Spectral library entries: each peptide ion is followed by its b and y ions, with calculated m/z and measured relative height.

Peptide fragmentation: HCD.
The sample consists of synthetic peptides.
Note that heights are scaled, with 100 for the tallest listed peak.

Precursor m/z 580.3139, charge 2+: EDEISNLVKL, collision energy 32
673.42; 100 (y(6))
260.20; 94 (y(2))
374.12; 29 (b(3))
786.51; 29 (y(7))
245.08; 28 (b(2))
359.27; 22 (y(3))
915.55; 20 (y(8))
586.39; 16 (y(5))
472.35; 10 (y(4))
132.10; 9 (y(1))
1030.58; 7 (y(9))
801.36; 5 (b(7))
487.20; 2 (b(4))
688.28; 2 (b(6))
900.43; 1 (b(8))

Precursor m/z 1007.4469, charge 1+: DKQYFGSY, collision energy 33
372.19; 100 (b(3))
535.25; 72 (b(4))
244.13; 70 (b(2))
739.34; 59 (b(6))
682.32; 41 (b(5))
269.11; 21 (y(2))
826.37; 21 (b(7))
182.08; 17 (y(1))
473.20; 16 (y(4))
326.13; 11 (y(3))
636.27; 11 (y(5))
764.33; 7 (y(6))
892.42; 6 (y(7))

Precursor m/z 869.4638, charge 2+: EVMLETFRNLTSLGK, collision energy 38
229.12; 100 (b(2))
204.13; 92 (y(2))
1265.68; 38 (y(11))
360.16; 36 (b(3))
147.11; 31 (y(1))
1136.64; 30 (y(10))
1378.77; 27 (y(12))
317.22; 25 (y(3))
1509.81; 23 (y(13))
404.25; 22 (y(4))
1120.55; 16 (b(9))
505.30; 12 (y(5))
1035.59; 12 (y(9))
1421.71; 12 (b(12))
755.41; 10 (y(13)++)
1334.68; 10 (b(11))
888.53; 9 (y(8))
1006.50; 9 (b(8))
689.89; 8 (y(12)++)
1233.63; 8 (b(10))
473.24; 6 (b(4))
618.38; 5 (y(6))
1591.81; 5 (b(14))
602.29; 4 (b(5))
633.35; 4 (y(11)++)
568.82; 3 (y(10)++)
711.36; 3 (b(12)++)
1534.79; 3 (b(13))

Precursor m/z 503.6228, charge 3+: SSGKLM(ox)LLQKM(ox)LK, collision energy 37
663.39; 100 (y(5))
175.07; 92 (b(2))
535.33; 90 (y(4))
620.31; 86 (b(6))
407.23; 84 (y(3))
147.11; 69 (y(1))
776.47; 61 (y(6))
733.39; 57 (b(7))
260.20; 51 (y(2))
667.90; 45 (y(11)++)
473.27; 41 (b(5))
575.34; 41 (y(9)++)
889.55; 37 (y(7))
310.66; 31 (b(6)++)
711.41; 22 (y(12)++)
445.28; 20 (y(7)++)
388.74; 18 (y(6)++)
518.80; 18 (y(8)++)
639.39; 16 (y(10)++)
360.19; 14 (b(4))
1036.59; 12 (y(8))
846.48; 10 (b(8))
268.17; 8 (y(4)++)
367.20; 6 (b(7)++)
1149.67; 6 (y(9))
1102.63; 4 (b(10))

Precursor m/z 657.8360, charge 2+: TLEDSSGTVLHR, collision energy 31
1100.53; 100 (y(10))
215.14; 69 (b(2))
971.49; 69 (y(9))
856.46; 55 (y(8))
682.40; 40 (y(6))
769.43; 38 (y(7))
175.12; 23 (y(1))
550.77; 23 (y(10)++)
425.26; 21 (y(3))
312.18; 20 (y(2))
344.18; 14 (b(3))
524.33; 12 (y(4))
625.38; 11 (y(5))
607.31; 10 (y(11)++)
428.74; 9 (y(8)++)
459.21; 7 (b(4))
486.25; 6 (y(9)++)
1140.55; 3 (b(11))
385.22; 2 (y(7)++)
546.24; 2 (b(5))
890.41; 2 (b(9))
1213.62; 2 (y(11))

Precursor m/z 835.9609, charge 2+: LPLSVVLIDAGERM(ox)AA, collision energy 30
1161.59; 100 (y(11))
1062.52; 99 (y(10))
211.14; 96 (b(2))
609.40; 89 (b(6))
949.44; 84 (y(9))
721.33; 60 (y(7))
510.33; 53 (b(5))
411.26; 47 (b(4))
1347.69; 41 (y(13))
324.23; 40 (b(3))
722.48; 36 (b(7))
650.29; 30 (y(6))
1260.66; 24 (y(12))
779.42; 23 (y(15)++)
1460.78; 16 (y(14))
464.23; 13 (y(4))
791.44; 11 (b(15)++)
755.92; 9 (b(14)++)
835.57; 8 (b(8))
593.27; 6 (y(5))
950.59; 5 (b(9))
308.13; 4 (y(3))
682.40; 4 (b(13)++)
1021.63; 2 (b(10))
1363.79; 2 (b(13))
1557.83; 2 (y(15))

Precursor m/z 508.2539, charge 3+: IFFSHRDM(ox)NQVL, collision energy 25
646.80; 100 (b(10)++)
696.33; 35 (b(11)++)
132.10; 17 (y(1))
582.77; 12 (b(9)++)
261.16; 5 (b(2))
231.17; 2 (y(2))
631.80; 2 (y(10)++)
705.34; 2 (y(11)++)

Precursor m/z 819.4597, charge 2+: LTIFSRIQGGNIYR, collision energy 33
175.12; 100 (y(1))
807.41; 57 (y(7))
920.49; 54 (y(8))
215.14; 42 (b(2))
679.35; 41 (y(6))
1463.80; 37 (b(13))
1187.65; 33 (b(11))
718.42; 25 (b(6))
1300.74; 23 (b(12))
959.57; 22 (b(8))
338.18; 14 (y(2))
451.27; 14 (y(3))
594.33; 14 (b(11)++)
622.33; 13 (y(5))
712.39; 11 (y(12)++)
582.32; 10 (y(10)++)
655.85; 10 (y(11)++)
831.51; 10 (b(7))
1016.59; 10 (b(9))
1073.61; 9 (b(10))
328.22; 7 (b(3))
475.29; 7 (b(4))
538.80; 7 (y(9)++)
650.87; 7 (b(12)++)
762.92; 7 (y(13)++)

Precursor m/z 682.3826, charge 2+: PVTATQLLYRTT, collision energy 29
197.13; 100 (b(2))
1167.64; 97 (y(10))
298.18; 49 (b(3))
995.55; 39 (y(8))
653.36; 36 (y(5))
540.28; 34 (y(4))
766.45; 30 (y(6))
1066.59; 29 (y(9))
894.50; 27 (y(7))
377.21; 23 (y(3))
369.21; 22 (b(4))
572.33; 13 (b(10)++)
1266.71; 12 (y(11))
470.26; 10 (b(5))
711.40; 9 (b(7))
598.32; 8 (b(6))
622.85; 8 (b(11)++)
120.07; 4 (y(1))
221.11; 4 (y(2))
824.49; 4 (b(8))
498.28; 2 (y(8)++)
584.32; 2 (y(10)++)
987.55; 1 (b(9))